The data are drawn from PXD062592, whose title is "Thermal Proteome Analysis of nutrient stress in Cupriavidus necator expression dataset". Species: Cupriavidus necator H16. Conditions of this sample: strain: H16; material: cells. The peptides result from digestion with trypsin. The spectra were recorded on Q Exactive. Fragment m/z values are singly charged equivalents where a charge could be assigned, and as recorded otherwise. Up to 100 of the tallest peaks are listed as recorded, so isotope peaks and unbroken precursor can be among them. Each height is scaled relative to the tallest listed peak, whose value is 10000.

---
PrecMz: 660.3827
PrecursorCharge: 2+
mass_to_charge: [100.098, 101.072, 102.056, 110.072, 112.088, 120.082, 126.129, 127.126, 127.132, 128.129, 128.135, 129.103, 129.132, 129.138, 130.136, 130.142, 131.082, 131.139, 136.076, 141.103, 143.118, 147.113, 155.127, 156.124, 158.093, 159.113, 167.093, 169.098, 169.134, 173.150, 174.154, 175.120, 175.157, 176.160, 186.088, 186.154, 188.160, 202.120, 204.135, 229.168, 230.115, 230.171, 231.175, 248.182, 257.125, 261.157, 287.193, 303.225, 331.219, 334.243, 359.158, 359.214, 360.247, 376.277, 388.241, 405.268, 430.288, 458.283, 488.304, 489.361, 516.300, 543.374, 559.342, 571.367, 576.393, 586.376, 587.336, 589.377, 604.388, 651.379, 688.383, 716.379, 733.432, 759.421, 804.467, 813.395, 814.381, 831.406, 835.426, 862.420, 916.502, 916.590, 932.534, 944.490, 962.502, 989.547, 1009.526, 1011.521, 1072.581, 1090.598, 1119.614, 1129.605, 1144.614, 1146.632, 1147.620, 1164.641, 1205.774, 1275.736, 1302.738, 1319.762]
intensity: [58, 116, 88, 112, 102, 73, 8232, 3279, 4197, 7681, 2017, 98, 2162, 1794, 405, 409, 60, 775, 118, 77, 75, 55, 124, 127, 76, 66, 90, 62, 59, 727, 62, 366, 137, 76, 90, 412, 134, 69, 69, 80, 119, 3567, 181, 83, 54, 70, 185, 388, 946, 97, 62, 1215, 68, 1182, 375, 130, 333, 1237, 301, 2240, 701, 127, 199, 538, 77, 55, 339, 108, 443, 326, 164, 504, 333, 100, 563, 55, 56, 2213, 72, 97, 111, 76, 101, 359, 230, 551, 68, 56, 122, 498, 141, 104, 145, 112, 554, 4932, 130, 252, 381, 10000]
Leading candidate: [TMT6plex]-TGQAEDLK[TMT6plex] (confidence 99%)
Molecular formula: C51[13C]8H100N12[15N]2O19
Precursor error: +0.8 ppm
Explained intensity: 78%
Cleavages seen: 7 of 7
Order not shown by the fragments: none
Labelled peaks: 101.072 immonium Q, 102.056 immonium E, 126.129 reporter, 127.126 reporter, 127.132 reporter, 128.129 reporter, 128.135 reporter, 129.132 reporter, 129.138 reporter, 130.136 reporter, 130.142 reporter, 131.139 reporter, 230.171 intact tag, 231.175 intact tag isotope, 257.125 int. GQA, 303.225 a1, 331.219 b1, 360.247 a2, 376.277 y1, 388.241 b2, 488.304 a3, 489.361 y2, 516.300 b3, 559.342 a4, 586.376 y3-H2O, 587.336 b4, 604.388 y3, 651.379 prec-H2O^2, 688.383 a5, 716.379 b5, 733.432 y4, 804.467 y5, 813.395 b6-H2O, 814.381 b6-NH3, 831.406 b6, 916.502 a7, 932.534 y6, 944.490 b7, 989.547 y7, 1319.762 prec